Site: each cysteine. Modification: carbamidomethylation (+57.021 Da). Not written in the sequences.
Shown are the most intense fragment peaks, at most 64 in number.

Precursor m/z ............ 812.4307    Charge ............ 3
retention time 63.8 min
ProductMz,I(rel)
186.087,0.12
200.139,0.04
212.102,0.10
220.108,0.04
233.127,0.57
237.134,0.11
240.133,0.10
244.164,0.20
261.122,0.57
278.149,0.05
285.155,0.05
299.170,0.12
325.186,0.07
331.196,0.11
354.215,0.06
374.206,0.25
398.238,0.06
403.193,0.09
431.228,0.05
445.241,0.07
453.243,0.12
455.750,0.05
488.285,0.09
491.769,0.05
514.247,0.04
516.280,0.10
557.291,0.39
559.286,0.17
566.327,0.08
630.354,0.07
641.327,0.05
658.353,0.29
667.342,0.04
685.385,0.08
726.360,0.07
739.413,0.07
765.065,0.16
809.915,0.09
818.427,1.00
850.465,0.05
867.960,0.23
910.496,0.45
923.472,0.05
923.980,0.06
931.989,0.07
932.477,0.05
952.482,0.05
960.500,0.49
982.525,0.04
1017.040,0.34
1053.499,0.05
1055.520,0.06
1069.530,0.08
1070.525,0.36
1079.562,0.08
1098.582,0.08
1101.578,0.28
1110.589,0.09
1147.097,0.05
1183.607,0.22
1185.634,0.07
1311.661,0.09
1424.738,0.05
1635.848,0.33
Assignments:
ion	m/z
int. GQ	186.087
int. PN	212.102
int. PY-CO	233.127
b3	240.133
y2	244.164
int. PY	261.122
int. GQV	285.155
int. LGQ	299.170
int. QVP	325.186
y3	331.196
int. PYL	374.206
int. LGQV	398.238
b4	403.193
int. PYLG	431.228
int. APYL	445.241
int. PNLQ	453.243
y8(2+)	455.750
a5	488.285
b5	516.280
y5	557.291
int. PYLGQ	559.286
int. PNLQI	566.327
int. PYLGQV	658.353
int. PQKPES	667.342
y6	685.385
int. PNLQIC	726.360
y20(3+)	765.065
y14-NH3(2+)	809.915
y14(2+)	818.427
y15(2+)	867.960
y8	910.496
y16-NH3(2+)	923.472
y16-NH3(2+) 13C	923.980
y16(2+)	931.989
y17(2+)	960.500
y18(2+)	1017.040
y9-NH3	1053.499
y9	1070.525
y19(2+)	1098.582
y20(2+)	1147.097
y10	1183.607
y11	1311.661
y12	1424.738
y14	1635.848
Leading candidate: AAPYLGQVPNLQICPQKPESPK
Confidence in the match: secure, 99%
PTMs: only the fixed ones
Elemental formula: C109H175N29O32S
Theoretical neutral mass: 2434.2679 Da
Protein match: Elongation factor 1-delta (100117276, A0A7M7LIX1)
Order taken from the database: P9-N10, P15-Q16, P18-E19, P21-K22

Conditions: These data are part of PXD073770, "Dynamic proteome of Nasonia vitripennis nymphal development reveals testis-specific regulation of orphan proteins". The sample was obtained from Nasonia vitripennis. Cleavage enzyme: trypsin. MS/MS acquired on Q Exactive HF.